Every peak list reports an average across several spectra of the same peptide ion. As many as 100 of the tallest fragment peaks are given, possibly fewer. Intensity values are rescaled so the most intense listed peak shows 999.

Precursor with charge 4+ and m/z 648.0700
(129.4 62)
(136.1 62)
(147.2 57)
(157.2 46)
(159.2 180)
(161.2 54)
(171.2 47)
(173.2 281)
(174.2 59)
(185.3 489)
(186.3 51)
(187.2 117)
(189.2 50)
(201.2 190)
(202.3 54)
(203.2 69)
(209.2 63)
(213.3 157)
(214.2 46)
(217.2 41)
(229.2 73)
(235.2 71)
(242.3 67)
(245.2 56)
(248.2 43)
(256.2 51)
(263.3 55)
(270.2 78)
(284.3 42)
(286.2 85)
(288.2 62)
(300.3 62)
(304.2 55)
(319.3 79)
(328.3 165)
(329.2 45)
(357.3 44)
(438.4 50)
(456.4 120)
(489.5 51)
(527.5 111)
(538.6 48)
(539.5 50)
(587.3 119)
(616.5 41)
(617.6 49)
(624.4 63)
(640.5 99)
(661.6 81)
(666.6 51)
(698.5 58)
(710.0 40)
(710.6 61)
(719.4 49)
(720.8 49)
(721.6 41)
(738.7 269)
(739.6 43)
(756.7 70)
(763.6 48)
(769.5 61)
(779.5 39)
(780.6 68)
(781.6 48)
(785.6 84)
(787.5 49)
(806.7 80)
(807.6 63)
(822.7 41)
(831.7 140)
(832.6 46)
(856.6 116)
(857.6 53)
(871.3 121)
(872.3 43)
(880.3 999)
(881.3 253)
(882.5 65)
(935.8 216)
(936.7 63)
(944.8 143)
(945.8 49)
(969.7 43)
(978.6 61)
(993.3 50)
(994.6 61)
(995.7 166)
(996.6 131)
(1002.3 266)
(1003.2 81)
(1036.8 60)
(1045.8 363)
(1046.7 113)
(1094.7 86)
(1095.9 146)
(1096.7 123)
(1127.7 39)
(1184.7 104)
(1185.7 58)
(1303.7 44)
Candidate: VLDATSDEPWGPHGSALSELAHATK
Estimated probability: 0.99
Competing matches: none close
Calculated monoisotopic mass: 2588.2507 Da; Explained intensity: 49%; Residues whose order the peaks leave open: V1-L2, A4-T5, S15-A16
Annotated peaks:
y1 147.2
imm W 159.2
a2 185.3
b2 213.3
y2 248.2
a3 300.3
y3 319.3
b3 328.3
y4-18 438.4
y4 456.4
y5 527.5
b6 or y17(3+) 587.3
y6 640.5
y13(2+) 661.6
y14(2+) 710.0
y15(2+) 738.7
y7 769.5
y16(2+) 831.7
y8 856.6
y8 M+1 857.6
y17-18(2+) 871.3
y17(2+) 880.3
y18-18(2+) 935.8
y18(2+) 944.8
y9 969.7
y19(2+) 1002.3
y20(2+) 1045.8
y11 1127.7
y12 1184.7
y12 M+1 1185.7

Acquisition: In terms of species, the sample is from Zea mays. Peptide fragmentation: HCD. Fragments were measured at unit resolution, so match them within 0.5 m/z.